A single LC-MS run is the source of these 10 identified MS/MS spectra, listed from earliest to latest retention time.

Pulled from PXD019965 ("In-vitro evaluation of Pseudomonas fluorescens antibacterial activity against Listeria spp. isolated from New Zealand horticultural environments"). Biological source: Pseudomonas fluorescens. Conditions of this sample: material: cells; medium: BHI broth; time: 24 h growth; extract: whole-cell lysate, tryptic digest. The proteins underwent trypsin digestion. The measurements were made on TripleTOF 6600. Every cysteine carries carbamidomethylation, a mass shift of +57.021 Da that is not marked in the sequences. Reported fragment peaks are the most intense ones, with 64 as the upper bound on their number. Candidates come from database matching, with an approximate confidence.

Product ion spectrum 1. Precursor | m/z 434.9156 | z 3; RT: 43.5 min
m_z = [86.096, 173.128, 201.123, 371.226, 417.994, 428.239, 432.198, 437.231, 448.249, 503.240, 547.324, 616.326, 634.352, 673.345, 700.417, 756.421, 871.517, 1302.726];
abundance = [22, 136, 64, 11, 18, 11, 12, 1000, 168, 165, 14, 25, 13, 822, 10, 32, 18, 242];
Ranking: {"LKQALDSVSSVR": "90%"}
Theoretical neutral mass: 1301.7303 Da | Share of listed intensity explained: 9% | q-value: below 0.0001
Fragment matches: {"86.10": "immonium L/I", "448.25": "y(4)", "547.32": "y(5)", "634.35": "y(6)", "756.42": "b(7)"}

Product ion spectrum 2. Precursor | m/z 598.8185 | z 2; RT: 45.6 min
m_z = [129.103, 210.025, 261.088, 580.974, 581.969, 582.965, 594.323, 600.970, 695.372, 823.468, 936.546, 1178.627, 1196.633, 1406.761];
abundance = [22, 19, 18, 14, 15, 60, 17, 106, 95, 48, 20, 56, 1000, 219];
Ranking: {"EMLKTGFTAAK": "90%"}
Theoretical neutral mass: 1195.6271 Da | Share of listed intensity explained: 71% | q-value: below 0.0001
Fragment matches: {"129.10": "y(1)-H2O", "261.09": "b(2)", "594.32": "y(6)", "695.37": "y(7)", "823.47": "y(8)", "936.55": "y(9)", "1196.63": "precursor"}

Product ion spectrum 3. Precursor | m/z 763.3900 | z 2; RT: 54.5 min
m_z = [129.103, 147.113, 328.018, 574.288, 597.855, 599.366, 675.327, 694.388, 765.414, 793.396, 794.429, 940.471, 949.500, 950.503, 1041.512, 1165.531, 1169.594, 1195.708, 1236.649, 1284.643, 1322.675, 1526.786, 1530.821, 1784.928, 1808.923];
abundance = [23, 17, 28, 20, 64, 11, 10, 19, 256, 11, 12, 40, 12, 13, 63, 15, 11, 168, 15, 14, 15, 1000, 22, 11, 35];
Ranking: {"GLADKTFSSEELTK": "90%"}
Theoretical neutral mass: 1524.7672 Da | Share of listed intensity explained: 10% | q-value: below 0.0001
Fragment matches: {"129.10": "y(1)-H2O", "147.11": "y(1)", "793.40": "y(7)", "940.47": "y(8)", "1041.51": "y(9)", "1165.53": "b(11)", "1169.59": "y(10)", "1284.64": "y(11)"}

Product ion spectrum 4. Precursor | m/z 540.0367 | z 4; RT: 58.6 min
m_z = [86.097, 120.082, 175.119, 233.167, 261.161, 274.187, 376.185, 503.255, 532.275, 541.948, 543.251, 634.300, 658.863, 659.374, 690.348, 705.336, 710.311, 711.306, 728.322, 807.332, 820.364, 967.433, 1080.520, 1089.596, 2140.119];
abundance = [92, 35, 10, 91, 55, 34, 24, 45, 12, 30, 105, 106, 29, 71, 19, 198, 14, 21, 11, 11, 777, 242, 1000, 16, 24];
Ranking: {"QLADENGINLASIKGTGKDGR": "90%"}
Theoretical neutral mass: 2156.1186 Da | Share of listed intensity explained: 7% | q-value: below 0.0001
Fragment matches: {"86.10": "immonium L/I", "175.12": "y(1)", "532.28": "y(5)", "658.86": "y(13) 2+", "690.35": "y(7)", "710.31": "b(7)-H2O", "711.31": "b(7)-NH3", "728.32": "b(7)", "1089.60": "y(11)"}

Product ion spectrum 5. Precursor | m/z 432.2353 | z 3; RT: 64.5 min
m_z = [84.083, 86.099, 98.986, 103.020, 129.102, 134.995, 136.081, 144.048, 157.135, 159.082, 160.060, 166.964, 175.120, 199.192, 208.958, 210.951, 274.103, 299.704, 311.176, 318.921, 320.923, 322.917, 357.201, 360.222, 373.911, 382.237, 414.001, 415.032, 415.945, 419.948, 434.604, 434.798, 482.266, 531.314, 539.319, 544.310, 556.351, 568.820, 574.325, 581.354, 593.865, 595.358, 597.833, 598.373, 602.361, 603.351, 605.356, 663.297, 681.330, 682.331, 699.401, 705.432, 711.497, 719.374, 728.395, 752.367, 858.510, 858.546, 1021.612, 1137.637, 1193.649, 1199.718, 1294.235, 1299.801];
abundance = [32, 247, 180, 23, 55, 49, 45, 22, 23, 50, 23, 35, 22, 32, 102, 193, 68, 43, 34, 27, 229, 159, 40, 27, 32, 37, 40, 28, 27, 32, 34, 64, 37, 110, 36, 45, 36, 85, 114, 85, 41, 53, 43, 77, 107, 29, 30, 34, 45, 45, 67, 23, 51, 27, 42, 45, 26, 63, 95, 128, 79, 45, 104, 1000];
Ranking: {"TGDYFIPLRGR": "99%"}
Theoretical neutral mass: 1293.6830 Da | Share of listed intensity explained: 17% | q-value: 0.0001
Fragment matches: {"86.10": "immonium L/I", "175.12": "y(1)", "274.10": "b(3)", "568.82": "y(9) 2+", "581.35": "y(5)-NH3", "598.37": "y(5)", "858.55": "y(7)", "1021.61": "y(8)", "1193.65": "y(10)"}

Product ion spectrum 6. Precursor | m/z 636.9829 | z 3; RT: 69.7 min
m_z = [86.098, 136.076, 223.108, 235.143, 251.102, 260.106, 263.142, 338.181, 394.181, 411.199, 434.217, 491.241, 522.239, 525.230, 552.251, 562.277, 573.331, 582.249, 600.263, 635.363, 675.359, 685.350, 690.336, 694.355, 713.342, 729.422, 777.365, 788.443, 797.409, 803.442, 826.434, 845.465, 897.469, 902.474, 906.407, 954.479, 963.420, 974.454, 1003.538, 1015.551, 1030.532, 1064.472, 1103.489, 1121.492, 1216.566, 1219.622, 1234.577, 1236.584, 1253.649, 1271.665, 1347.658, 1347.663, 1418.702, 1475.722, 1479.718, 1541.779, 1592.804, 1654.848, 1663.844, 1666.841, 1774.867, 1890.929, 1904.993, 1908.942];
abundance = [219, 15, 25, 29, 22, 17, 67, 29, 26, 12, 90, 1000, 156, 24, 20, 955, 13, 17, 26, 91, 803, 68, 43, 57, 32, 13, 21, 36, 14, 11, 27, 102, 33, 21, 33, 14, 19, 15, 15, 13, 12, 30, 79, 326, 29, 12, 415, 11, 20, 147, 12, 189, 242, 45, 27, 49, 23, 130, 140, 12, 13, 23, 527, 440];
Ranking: {"VYMQPASEGTGIIAGGAMR": "99%"}
Theoretical neutral mass: 1907.9234 Da | Share of listed intensity explained: 78% | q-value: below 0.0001
Fragment matches: {"86.10": "immonium L/I", "136.08": "immonium Y", "235.14": "a(2)", "260.11": "internal MQ", "263.14": "b(2)", "338.18": "y(7) 2+", "394.18": "b(3)", "434.22": "y(4)", "491.24": "y(5)", "522.24": "b(4)", "562.28": "y(6)", "675.36": "y(7)", "685.35": "y(15)-H2O 2+", "690.34": "b(6)", "694.36": "y(15) 2+", "777.37": "b(7)", "788.44": "y(8)", "845.47": "y(9)", "906.41": "b(8)", "963.42": "b(9)", "1003.54": "y(11)", "1064.47": "b(10)", "1103.49": "b(11)-H2O", "1121.49": "b(11)", "1216.57": "b(12)-H2O", "1219.62": "y(13)", "1234.58": "b(12)", "1347.66": "b(13)", "1418.70": "b(14)", "1475.72": "b(15)", "1908.94": "precursor"}

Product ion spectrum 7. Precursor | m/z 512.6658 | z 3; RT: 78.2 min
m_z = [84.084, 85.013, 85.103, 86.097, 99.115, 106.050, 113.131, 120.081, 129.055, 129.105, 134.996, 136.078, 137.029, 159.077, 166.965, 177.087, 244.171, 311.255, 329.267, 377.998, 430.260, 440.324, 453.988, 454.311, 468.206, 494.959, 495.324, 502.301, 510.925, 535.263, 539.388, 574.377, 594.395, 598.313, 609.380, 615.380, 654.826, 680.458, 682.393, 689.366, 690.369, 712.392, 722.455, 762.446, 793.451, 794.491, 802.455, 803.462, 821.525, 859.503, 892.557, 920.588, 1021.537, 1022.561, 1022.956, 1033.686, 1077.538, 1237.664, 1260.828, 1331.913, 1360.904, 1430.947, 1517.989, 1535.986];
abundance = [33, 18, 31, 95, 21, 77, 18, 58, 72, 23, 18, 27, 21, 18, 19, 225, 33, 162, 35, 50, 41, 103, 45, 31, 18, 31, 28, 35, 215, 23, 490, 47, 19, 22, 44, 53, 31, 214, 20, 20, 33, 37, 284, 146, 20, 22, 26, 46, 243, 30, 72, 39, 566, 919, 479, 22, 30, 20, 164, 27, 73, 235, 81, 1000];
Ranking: {"KVIVVPGKLVNIVAS": "90%"}
Theoretical neutral mass: 1534.9810 Da | Share of listed intensity explained: 37% | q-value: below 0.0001
Fragment matches: {"86.10": "immonium L/I", "106.05": "y(1)", "159.08": "y(2)-H2O", "177.09": "y(2)", "440.32": "b(4)", "539.39": "b(5)", "574.38": "b(11) 2+", "680.46": "b(13) 2+", "1260.83": "b(12)", "1430.95": "b(14)", "1535.99": "precursor"}

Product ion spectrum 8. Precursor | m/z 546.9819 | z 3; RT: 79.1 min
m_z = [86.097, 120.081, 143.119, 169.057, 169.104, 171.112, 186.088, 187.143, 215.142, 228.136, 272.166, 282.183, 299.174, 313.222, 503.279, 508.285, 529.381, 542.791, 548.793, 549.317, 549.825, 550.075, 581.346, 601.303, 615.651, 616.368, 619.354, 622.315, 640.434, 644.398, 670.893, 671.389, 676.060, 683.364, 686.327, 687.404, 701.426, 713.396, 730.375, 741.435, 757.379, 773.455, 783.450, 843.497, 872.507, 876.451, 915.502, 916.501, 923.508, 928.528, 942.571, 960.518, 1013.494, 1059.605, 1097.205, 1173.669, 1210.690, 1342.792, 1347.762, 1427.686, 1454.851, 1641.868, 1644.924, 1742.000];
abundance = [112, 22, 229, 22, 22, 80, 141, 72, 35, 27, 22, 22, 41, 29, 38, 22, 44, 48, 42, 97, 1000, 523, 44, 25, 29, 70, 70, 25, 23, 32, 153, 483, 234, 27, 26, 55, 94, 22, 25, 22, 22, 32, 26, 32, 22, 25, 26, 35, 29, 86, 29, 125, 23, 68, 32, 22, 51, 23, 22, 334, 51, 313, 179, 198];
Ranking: {"ANLPALVTGDKVVWR": "90%"}
Theoretical neutral mass: 1637.9253 Da | Share of listed intensity explained: 9% | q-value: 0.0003
Fragment matches: {"86.10": "immonium L/I", "186.09": "b(2)", "299.17": "b(3)", "581.35": "b(12)-H2O 2+", "670.89": "y(12) 2+", "1059.61": "y(9)"}

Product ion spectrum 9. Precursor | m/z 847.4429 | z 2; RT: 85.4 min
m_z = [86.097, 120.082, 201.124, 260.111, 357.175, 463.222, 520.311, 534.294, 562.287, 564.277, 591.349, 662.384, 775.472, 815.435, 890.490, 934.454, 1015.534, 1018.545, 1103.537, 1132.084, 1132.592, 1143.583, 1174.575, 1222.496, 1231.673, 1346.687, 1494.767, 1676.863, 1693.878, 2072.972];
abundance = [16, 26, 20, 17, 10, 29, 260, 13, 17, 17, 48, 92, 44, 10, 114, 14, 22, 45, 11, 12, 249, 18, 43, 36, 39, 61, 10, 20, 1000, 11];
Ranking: {"LSFDVNQDIAAPYIK": "99%"}
Theoretical neutral mass: 1692.8723 Da | Share of listed intensity explained: 92% | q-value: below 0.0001
Fragment matches: {"86.10": "immonium L/I", "120.08": "immonium F", "201.12": "b(2)", "357.18": "internal QDI", "463.22": "b(4)", "520.31": "y(4)", "534.29": "a(5)", "562.29": "b(5)", "591.35": "y(5)", "662.38": "y(6)", "775.47": "y(7)", "890.49": "y(8)", "1018.55": "y(9)", "1103.54": "b(10)", "1132.59": "y(10)", "1174.58": "b(11)", "1231.67": "y(11)", "1346.69": "y(12)", "1693.88": "precursor"}

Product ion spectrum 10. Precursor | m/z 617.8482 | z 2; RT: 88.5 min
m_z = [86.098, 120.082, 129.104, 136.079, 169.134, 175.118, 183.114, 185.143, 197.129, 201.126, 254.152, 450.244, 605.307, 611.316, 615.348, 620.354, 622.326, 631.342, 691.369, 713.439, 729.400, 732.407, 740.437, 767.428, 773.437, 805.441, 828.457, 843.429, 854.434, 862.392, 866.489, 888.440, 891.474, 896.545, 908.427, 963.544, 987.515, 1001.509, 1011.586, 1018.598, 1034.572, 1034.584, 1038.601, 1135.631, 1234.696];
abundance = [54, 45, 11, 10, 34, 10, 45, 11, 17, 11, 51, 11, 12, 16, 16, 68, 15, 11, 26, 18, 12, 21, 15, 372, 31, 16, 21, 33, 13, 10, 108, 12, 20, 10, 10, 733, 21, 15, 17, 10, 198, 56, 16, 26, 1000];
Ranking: {"VTAPVFGLFQR": "99%"}
Theoretical neutral mass: 1233.6870 Da | Share of listed intensity explained: 81% | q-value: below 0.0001
Fragment matches: {"86.10": "immonium L/I", "120.08": "immonium F", "169.13": "internal PV-CO", "175.12": "y(1)", "183.11": "b(2)-H2O", "197.13": "internal PV", "201.13": "b(2)", "254.15": "b(3)-H2O", "450.24": "y(3)", "615.35": "b(6)", "620.35": "y(5)", "767.43": "y(6)", "866.49": "y(7)", "963.54": "y(8)", "1034.58": "y(9)", "1135.63": "y(10)", "1234.70": "precursor"}